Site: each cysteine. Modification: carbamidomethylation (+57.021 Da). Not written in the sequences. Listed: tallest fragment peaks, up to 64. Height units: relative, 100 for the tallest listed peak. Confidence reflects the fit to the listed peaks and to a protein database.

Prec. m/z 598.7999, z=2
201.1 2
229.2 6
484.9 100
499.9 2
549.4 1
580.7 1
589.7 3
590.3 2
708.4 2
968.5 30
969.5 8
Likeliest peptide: VTDGSVTASGFR
Certainty: tentative
Measured neutral mass: 1195.585 Da
Explained peaks: b2 at 201.1, precursor-H2O(2+) at 589.7

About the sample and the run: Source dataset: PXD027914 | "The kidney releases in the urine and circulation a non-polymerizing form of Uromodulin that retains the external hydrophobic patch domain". Sample origin: Homo sapiens. Conditions of this sample: method: Orbitrap Fusion Lumos, trypsin digest, CID. Digest: trypsin. The fragmentation method was CID. Fragment m/z values are accurate only to about 0.5.